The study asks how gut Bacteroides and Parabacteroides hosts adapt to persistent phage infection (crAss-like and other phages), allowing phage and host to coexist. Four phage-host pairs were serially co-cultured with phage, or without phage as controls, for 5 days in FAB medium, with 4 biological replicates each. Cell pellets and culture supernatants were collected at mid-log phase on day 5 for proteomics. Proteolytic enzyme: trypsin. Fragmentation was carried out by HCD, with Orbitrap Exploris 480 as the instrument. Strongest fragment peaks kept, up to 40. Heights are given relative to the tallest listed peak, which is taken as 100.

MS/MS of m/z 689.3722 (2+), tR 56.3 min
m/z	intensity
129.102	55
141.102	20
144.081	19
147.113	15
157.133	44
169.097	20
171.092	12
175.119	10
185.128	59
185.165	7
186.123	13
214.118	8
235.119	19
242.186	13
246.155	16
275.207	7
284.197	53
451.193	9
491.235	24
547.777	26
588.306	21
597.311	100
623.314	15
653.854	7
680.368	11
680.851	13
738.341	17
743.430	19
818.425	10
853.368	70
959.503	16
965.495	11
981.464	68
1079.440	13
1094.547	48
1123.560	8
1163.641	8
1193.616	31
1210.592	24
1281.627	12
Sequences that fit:
  AIVLKDDFTEAR, probability 0.99
Mods: none
Formula: C61H100N16O20
Theoretical neutral mass: 1376.7300 Da
Precursor error: -0.1 ppm
Backbone bonds with an ion: 9 of 11
Neutral mass: 1376.730 Da
Order not shown by the fragments: F8-E10
Labelled peaks:
a2 157.133
y1 175.119
b2 185.128
LK internal 242.186
y2 246.155
b3 284.197
y8^2 491.235
y9^2 547.777
y10-18^2 588.306
y10^2 597.311
y5 623.314
y11^2 653.854
parent-18^2 680.368
y6 738.341
y7 853.368
y8 981.464
y9 1094.547
y10 1193.616